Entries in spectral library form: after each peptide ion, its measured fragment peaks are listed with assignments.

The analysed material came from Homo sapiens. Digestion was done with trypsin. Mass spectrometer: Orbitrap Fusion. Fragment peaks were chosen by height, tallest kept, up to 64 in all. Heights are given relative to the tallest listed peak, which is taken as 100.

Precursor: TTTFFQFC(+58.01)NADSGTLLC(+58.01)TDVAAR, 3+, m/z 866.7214
110.072 <2> 114.263 <2> 120.081 <12>(immonium F) 120.931 <2> 129.102 <2>
130.087 <3> 136.077 <2> 144.886 <2> 173.468 <24> 175.119 <10>(y1)
179.038 <3> 185.092 <5>(b2-H2O) 199.181 <4>(internal LL-CO) 203.103 <5>(b2) 221.130 <5>(internal TF-CO)
226.119 <3> 227.176 <4>(internal LL) 228.098 <6> 237.323 <3> 246.156 <10>(y2)
247.110 <5> 249.125 <5>(internal TF) 268.131 <7> 276.068 <4>(internal C(+58.01)N) 276.135 <4>(internal FQ)
286.141 <15>(b3-H2O) 288.201 <3> 300.171 <3>(y3-NH3) 317.194 <9>(y3) 325.624 <3>
416.264 <24>(y4) 423.131 <4> 433.210 <11>(b4-H2O) 451.220 <5>(b4) 480.887 <4>
480.976 <4> 481.050 <4> 531.293 <8>(y5) 534.171 <3> 562.274 <6>
580.287 <4>(b5-H2O) 598.287 <4>(b5) 605.207 <5> 632.340 <25>(y6) 683.340 <5>
689.228 <4> 708.351 <4> 709.340 <3> 726.348 <5>(b6) 750.343 <6>
781.323 <3> 793.356 <100>(y7) 827.086 <4> 834.021 <4> 889.432 <5>
906.237 <5> 906.440 <74>(y8) 906.631 <5> 933.388 <4> 964.355 <3>
1019.526 <20>(y9) 1133.527 <4> 1178.607 <5>
Certainty: very strong, 99%

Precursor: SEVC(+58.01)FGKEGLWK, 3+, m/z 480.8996
110.072 <8> 120.081 <33>(immonium F) 126.055 <28> 129.102 <62>(y1-H2O) 130.087 <28>(y1-NH3)
134.027 <15> 136.076 <31> 143.118 <12> 144.066 <11> 144.080 <12>
147.113 <41>(y1) 154.050 <35> 159.092 <37>(immonium W) 171.077 <30> 173.496 <17>
175.118 <13> 183.113 <10> 186.124 <11>(internal GK) 187.146 <11> 189.087 <100>(a2)
194.081 <15> 201.123 <17> 204.136 <9> 217.082 <58>(b2) 223.109 <18>
233.096 <44>(internal VC(+58.01)-CO) 240.135 <7> 261.091 <26>(internal VC(+58.01)) 281.097 <32>(internal C(+58.01)F-CO) 300.155 <7>(internal EGL)
309.090 <7>(internal C(+58.01)F) 333.194 <25>(y2) 371.138 <16> 389.148 <19> 409.233 <9>(y7(2+))
417.144 <8> 446.269 <13> 482.769 <33>(y8(2+)) 485.275 <7> 503.299 <19>(y4)
504.294 <11> 545.331 <12> 554.271 <14>(y9-H2O(2+)) 555.776 <7> 563.278 <39>(y9(2+))
564.772 <7> 568.794 <7> 577.261 <22> 612.811 <16>(y10(2+)) 613.317 <20>(y10(2+) isotope)
614.331 <16>(y5-H2O) 632.345 <27>(y5) 642.383 <9> 668.837 <7> 671.352 <10>
677.346 <8> 706.310 <13> 793.368 <8> 817.463 <50>(y7) 818.455 <30>
964.533 <36>(y8) 966.547 <8> 979.445 <8> 1125.553 <16>(y9)
Certainty: very strong, 99%